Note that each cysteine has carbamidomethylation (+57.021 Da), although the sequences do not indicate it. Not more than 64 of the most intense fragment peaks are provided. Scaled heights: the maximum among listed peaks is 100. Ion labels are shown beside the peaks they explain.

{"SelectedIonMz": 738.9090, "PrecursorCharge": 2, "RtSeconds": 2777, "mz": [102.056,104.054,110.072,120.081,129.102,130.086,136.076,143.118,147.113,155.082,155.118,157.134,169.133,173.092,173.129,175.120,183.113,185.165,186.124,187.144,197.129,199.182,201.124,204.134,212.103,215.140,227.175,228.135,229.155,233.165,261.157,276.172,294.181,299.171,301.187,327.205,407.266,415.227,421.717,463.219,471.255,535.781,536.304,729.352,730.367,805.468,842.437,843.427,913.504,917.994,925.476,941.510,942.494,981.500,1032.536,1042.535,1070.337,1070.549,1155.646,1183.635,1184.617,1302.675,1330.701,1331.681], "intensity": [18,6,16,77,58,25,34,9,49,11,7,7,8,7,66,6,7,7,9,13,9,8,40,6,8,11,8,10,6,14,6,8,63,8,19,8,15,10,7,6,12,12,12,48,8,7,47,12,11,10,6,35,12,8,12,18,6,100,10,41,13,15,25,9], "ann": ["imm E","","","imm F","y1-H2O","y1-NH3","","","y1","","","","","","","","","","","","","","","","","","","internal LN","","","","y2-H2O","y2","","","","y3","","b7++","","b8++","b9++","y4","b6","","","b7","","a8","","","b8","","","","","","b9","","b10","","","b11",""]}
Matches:
1) RLNTEDIVEIFK, very strong, 99%
Modified residues: none
Matched intensity: 56%
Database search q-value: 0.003
Taxon: Anaerostipes caccae
Neutral mass: 1475.803 Da

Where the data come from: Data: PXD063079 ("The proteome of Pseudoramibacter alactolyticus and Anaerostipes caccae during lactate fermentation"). Organisms in this study: Anaerostipes caccae and Pseudoramibacter alactolyticus. Sample conditions: material: cells; time: mid-exponential phase. Protein digestion was performed with trypsin. The instrument in this experiment was Q Exactive; ions were fragmented by HCD.